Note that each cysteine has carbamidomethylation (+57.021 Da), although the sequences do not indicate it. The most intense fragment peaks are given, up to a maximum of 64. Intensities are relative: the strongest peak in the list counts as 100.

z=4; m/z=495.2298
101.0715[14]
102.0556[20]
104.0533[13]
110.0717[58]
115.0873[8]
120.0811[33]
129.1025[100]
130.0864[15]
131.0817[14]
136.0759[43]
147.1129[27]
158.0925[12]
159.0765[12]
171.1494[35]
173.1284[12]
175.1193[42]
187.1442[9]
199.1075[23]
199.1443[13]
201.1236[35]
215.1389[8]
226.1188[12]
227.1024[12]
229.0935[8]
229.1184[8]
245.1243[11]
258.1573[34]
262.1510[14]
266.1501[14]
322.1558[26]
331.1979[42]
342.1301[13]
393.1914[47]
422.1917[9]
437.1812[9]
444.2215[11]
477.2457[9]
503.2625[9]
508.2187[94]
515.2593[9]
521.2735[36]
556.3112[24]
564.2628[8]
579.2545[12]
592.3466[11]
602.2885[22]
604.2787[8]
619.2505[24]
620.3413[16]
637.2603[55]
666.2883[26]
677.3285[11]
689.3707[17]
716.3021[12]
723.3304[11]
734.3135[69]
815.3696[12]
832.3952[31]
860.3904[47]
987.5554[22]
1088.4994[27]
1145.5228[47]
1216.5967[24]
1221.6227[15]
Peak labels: 175.1193 is y1, 262.1510 is y2, 393.1914 is y3, 508.2187 is y4, 637.2603 is y5, 734.3135 is y6, 723.3304 is b6, 860.3904 is b7, 1088.4994 is b9, 1145.5228 is b10, 158.0925 is y1-NH3, 245.1243 is y2-NH3, 619.2505 is y5-H2O, 716.3021 is y6-H2O, 815.3696 is y7-H2O, 604.2787 is b5-H2O, 564.2628 is b10-H2O++, 832.3952 is a7, 199.1075 is internal PE-CO, 201.1236 is internal ID-CO, 227.1024 is internal PE, 229.1184 is internal ID, 342.1301 is internal PED, 102.0556 is Imm-E, 104.0533 is Imm-M, 110.0717 is Imm-H, 136.0759 is Imm-Y
Best candidate: KYDTNTHIDGVPEDMSR
Confidence: 99%
Calculated mass: 1976.8898 Da | Precursor error: +0.1 ppm | Explained intensity: 52% | Backbone bonds with an ion: 10 of 16 | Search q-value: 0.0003 | Source protein: DM10 domain-containing protein (Tb11.47.0006, Q387A9) | Neutral mass: 1976.890 Da

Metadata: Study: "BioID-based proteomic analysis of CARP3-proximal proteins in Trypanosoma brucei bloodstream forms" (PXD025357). Source organism: Trypanosoma brucei. The sample: material: cells; time: bloodstream form. Proteolysis: trypsin. Recorded on Q Exactive. Peaks come from MaxQuant's processed lists, in which most multiply charged fragments are given as 1+.